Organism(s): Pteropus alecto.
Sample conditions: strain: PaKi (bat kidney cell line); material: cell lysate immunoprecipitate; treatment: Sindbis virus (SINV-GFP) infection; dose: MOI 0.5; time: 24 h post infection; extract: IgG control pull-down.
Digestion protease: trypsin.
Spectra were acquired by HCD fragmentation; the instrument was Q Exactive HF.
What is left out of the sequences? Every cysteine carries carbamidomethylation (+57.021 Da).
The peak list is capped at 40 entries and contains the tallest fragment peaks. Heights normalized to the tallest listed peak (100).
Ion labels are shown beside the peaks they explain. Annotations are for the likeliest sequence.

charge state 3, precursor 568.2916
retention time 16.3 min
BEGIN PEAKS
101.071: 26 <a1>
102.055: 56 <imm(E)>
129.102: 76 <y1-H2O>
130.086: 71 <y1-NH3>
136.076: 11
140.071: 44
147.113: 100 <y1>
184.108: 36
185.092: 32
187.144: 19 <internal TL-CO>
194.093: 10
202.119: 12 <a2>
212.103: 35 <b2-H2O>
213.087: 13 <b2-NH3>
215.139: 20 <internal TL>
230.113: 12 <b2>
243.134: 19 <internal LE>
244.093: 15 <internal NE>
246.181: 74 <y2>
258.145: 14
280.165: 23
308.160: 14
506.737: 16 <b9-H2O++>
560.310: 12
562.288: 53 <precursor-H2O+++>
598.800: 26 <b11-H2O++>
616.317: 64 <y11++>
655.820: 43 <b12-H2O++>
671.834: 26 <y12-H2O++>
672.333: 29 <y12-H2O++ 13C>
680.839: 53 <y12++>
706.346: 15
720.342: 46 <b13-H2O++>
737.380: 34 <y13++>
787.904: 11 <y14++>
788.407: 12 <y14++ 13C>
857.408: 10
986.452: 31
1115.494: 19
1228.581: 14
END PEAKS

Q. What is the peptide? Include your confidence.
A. QTLESERGELANEVK (prob. 99%)

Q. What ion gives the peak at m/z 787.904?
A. The annotation at m/z 787.904 is y14++, which stands for the last 14 residues (TLESERGELANEVK), charge 2+.

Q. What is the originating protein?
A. Myosin-9 (PAL_GLEAN10015410, L5KG11), residues 1241 to 1255.

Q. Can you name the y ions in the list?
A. y1, y2, y11, y12, y13 and y14.

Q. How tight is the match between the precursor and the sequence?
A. Error -0.2 ppm vs. calculated m/z 568.2917.